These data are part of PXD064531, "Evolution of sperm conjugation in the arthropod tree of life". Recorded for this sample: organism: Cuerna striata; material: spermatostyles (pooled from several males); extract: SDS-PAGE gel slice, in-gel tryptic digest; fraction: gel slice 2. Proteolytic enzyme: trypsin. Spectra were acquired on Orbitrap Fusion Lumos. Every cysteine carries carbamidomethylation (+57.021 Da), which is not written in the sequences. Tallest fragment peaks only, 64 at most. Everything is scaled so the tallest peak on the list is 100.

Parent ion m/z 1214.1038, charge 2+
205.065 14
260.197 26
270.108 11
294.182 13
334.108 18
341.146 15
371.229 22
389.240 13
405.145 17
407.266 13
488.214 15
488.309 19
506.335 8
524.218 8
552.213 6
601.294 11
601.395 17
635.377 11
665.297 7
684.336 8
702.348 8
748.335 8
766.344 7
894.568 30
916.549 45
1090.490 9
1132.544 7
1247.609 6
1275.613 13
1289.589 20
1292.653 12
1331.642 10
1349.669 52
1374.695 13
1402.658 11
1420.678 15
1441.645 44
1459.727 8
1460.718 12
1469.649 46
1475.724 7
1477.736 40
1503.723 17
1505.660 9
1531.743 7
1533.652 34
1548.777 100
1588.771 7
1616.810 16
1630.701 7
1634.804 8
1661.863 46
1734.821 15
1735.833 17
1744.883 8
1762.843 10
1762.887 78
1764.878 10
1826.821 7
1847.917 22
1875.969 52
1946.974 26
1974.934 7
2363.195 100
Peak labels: 260.197 [y2 +LK]; 389.240 [y3 +E]; 488.309 [y4 +V]; 601.395 [y5 +L]; 894.568 [y8 +PPV]; 1292.653 [y11 +SCE[Cation:Na]]; 1349.669 [y12 +G]; 1477.736 [y13 +Q]; 1548.777 [y14 +A]; 1661.863 [y15 +I]; 1762.887 [y16 +T]; 1875.969 [y17 +L]; 205.065 [b2 +GM[Oxidation]]; 334.108 [b3 +E]; 405.145 [b4 +A]; 552.213 [b5 +F]; 665.297 [b6 +L]; 766.344 [b7 +T]; 1533.652 [b14]; 1630.701 [b15 +P]; 1826.821 [b17 +PV]; 371.229 [y3-H2O]; 1459.727 [y13-H2O]; 1460.718 [y13-NH3]; 1531.743 [y14-NH3]; 1744.883 [y16-H2O]; 270.108 [b3-CH4SO]; 341.146 [b4-CH4SO]; 488.214 [b5-CH4SO]; 702.348 [b7-CH4SO]; 748.335 [b7-H2O]; 524.218 [a5]; 294.182 [internal PPV]; 407.266 [internal PPVL]; 506.335 [internal PPVLV]; 635.377 [internal PPVLVE]
Top candidate: GM[Oxidation]EAFLTIAQGSCEPPVLVELK with a sodium ion in place of a proton (+21.982 Da); the site is not settled (confidence 90%)
Protein match: Cytosol aminopeptidase domain-containing protein (g.27273, A0A1B6GLC1)